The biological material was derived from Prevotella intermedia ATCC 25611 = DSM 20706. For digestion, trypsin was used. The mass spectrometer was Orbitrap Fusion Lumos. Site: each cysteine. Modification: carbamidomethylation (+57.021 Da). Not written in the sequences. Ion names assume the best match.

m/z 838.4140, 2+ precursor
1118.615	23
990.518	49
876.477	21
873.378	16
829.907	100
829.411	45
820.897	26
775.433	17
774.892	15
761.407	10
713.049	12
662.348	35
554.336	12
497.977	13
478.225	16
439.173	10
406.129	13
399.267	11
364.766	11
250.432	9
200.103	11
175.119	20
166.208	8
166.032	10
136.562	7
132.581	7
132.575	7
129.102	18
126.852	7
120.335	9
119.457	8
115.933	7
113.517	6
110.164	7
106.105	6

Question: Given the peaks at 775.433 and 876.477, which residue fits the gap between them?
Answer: The residue matching the gap of 101.044 is threonine (T), residue mass 101.048.

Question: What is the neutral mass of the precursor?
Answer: 1674.813 Da [(m/z − 1.00728) × 2].

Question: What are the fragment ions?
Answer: {"175.119": "y1 +R", "478.225": "y4 +STD", "662.348": "y6 +AL", "775.433": "y7 +I", "876.477": "y8 +T", "990.518": "y9 +N", "1118.615": "y10 +K", "200.103": "b2 +QA", "829.411": "precursor-18(2+)", "829.907": "precursor-17(2+)"}

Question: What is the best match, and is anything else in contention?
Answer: QANEDKNTIALSTDR (99%)

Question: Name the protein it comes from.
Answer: non-specific protein-tyrosine kinase (CTM58_01375, A0A2M8TSF7), residues 275 to 289; it is shared, with other genes numbering 13.

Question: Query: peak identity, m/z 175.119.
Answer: The peak at m/z 175.119 comes from y1, that is, the last residue (R), charge 1+.

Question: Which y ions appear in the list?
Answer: y1, y4, y6, y7, y8, y9 and y10.

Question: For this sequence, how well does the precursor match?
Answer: Expected m/z 838.4159; deviation -2.3 ppm.